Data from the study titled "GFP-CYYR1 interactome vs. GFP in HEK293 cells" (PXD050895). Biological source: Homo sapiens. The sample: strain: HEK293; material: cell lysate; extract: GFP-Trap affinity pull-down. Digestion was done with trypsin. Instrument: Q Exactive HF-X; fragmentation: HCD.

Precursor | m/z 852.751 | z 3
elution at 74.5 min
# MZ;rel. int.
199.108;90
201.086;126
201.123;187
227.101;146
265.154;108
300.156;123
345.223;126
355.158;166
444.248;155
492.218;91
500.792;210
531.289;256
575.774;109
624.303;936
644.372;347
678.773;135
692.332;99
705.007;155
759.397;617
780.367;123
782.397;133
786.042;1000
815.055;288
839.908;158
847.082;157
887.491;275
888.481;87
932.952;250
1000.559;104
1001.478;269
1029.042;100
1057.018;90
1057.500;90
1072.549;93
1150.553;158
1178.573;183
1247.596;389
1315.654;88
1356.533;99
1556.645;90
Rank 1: ISPEQHWDFTAEDLKDLGEIGR
Confidence in the match: 0.99
Other contenders: -
Formula: C113H170N30O38; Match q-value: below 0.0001; Observed mass: 2555.231 Da
Explained peaks: 345.223 (y3), 531.289 (y5), 644.372 (y6), 759.397 (y7), 887.491 (y8), 444.248 (y8 2+), 1000.559 (y9), 500.792 (y9 2+), 1315.654 (y12), 782.397 (y14 2+), 839.908 (y15 2+), 932.952 (y16 2+), 1001.478 (y17 2+), 1178.573 (y20 2+), 786.042 (y20 3+), 815.055 (y21 3+), 201.123 (b2), 692.332 (b6), 1556.645 (b13), 1057.018 (y18-NH3 2+), 847.082 (p-NH3 3+), 199.108 (internal PE-CO), 201.086 (internal AE), 227.101 (internal PE), 300.156 (internal LGE), 355.158 (internal PEQ), 492.218 (internal PEQH)